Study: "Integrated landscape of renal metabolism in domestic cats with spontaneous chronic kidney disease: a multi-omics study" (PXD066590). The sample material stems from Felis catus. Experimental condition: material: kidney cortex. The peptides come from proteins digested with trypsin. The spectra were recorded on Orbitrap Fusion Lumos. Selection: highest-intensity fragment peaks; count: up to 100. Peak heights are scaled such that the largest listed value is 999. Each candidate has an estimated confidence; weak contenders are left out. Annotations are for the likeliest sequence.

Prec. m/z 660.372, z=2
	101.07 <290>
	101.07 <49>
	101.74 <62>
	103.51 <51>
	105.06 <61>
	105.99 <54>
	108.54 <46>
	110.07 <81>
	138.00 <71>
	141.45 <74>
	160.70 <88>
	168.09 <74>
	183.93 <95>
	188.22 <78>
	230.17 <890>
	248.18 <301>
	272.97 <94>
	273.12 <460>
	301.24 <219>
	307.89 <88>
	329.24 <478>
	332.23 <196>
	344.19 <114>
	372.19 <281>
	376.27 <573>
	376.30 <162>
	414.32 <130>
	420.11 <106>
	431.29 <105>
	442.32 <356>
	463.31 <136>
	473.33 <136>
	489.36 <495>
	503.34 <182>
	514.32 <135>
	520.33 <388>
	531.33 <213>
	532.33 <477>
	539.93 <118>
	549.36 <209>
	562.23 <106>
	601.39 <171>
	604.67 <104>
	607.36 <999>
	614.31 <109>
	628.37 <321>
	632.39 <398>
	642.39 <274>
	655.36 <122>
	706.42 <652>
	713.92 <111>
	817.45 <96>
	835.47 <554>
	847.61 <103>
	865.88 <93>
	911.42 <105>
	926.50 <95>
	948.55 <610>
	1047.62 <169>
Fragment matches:
376.27	y1
463.31	y2
520.33	y3
607.36	y4
706.42	y5
835.47	y6
948.55	y7
1047.62	y8
273.12	b3
372.19	b4
614.31	b6
817.45	y6-H2O
344.19	a4
101.07	imm. Q
230.17	whole tag
Best candidate: SGQVLEVSGSK(+229.16), probability 99%
PTMs: a TMT 6/10/11-plex tag on K11
Theoretical neutral mass: 1318.7295 Da
Intensity explained: 47%
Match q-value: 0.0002
Order taken from the database: S1-Q3